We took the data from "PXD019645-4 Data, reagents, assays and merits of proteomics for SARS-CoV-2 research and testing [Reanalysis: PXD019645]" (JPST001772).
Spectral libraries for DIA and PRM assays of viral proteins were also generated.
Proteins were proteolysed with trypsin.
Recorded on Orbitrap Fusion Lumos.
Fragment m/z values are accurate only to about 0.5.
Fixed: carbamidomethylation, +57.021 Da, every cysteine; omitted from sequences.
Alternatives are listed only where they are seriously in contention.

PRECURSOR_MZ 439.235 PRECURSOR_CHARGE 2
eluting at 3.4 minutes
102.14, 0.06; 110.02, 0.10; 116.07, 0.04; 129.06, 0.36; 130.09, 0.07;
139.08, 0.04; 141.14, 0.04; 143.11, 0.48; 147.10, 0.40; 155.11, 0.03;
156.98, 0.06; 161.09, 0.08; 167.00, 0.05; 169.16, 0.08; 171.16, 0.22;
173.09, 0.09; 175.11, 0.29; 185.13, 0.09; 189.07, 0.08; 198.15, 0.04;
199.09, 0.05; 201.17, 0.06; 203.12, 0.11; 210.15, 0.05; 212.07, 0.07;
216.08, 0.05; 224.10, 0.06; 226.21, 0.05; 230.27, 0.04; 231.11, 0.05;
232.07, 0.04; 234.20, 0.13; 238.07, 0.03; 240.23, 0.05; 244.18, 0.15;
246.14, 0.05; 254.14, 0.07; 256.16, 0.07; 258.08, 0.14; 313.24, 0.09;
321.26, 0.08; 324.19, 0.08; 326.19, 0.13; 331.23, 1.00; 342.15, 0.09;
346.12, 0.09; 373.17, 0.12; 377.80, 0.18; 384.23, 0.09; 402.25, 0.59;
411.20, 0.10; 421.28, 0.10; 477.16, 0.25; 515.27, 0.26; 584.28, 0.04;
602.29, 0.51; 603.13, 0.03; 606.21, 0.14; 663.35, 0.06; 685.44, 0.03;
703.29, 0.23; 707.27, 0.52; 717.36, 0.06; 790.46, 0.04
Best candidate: SSTSIAPSK [near certain]
Formula: C36H64N10O15; Explained intensity: 48%; Cleavages seen: 7 of 8; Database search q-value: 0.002; Neutral mass: 876.455 Da
Fragment annotation: y2 at 234.20, y3 at 331.23, y4 at 402.25, y5 at 515.27, y6 at 602.29, y8 at 790.46, b2 at 175.11, y1-H2O at 129.06, y2-H2O at 216.08, y3-H2O at 313.24, y4-H2O at 384.23, y6-H2O at 584.28, y7-H2O at 685.44, b2-H2O at 156.98, b3-H2O at 258.08, y1 or a2 at 147.10, y7 or a8 at 703.29, y6 isotope at 603.13